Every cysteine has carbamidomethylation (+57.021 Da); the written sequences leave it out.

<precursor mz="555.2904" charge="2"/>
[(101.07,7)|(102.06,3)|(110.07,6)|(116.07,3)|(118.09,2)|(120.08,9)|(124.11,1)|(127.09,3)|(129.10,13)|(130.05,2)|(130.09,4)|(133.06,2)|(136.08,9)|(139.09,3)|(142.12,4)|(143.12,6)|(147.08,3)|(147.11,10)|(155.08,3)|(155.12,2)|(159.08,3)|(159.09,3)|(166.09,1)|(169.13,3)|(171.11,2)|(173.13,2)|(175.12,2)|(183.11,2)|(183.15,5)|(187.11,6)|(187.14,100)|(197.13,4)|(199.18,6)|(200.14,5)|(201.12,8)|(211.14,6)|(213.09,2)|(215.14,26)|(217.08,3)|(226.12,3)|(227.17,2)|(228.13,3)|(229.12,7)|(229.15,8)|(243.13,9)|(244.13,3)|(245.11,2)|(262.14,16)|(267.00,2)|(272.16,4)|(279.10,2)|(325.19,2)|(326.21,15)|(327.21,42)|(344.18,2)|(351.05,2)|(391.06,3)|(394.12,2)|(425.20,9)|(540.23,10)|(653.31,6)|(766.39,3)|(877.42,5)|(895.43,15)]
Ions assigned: 187.14 a2; 215.14 b2; 262.14 y2; 895.43 y7; 129.10 y1-H2O; 147.11 y1; 540.23 y4; 243.13 IE internal; 136.08 Imm-Y; 425.20 y3; 201.12 ID-CO internal; 229.12 ID internal; 653.31 y5; 199.18 LI-CO internal; 877.42 y7-H2O; 197.13 b2-H2O; 130.09 y1-NH3; 766.39 y6; 102.06 Imm-E; 244.13 y2-H2O; 279.10 DY internal; 227.17 LI internal; 344.18 b3; 394.12 DYD internal; 245.11 y2-NH3
Best match: TIELIDYDK (prob. 0.99)
Modified residues: none
Formula: C50H80N10O18
Monoisotopic mass: 1108.5652 Da
Bonds covered: 7 of 8
Source protein: DNA-directed RNA polymerase subunit beta (DASC09_016880, A0AAV5QJP5)
Location: 749-757
Measured neutral mass: 1108.566 Da
Residues the ladder does not order: T1-I2

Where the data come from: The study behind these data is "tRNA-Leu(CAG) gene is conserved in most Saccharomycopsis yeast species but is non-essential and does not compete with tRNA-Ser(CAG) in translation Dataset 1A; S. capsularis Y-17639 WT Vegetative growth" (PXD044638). The biological material was derived from Saccharomycopsis capsularis. Recorded for this sample: strain: NRRL Y-17639; genotype: wild type; material: cells; medium: YPD agar; time: vegetative growth, 3 days. Protease for the digest: trypsin. Spectra were acquired on Q Exactive. Note that fragments of known charge are reported as if singly charged.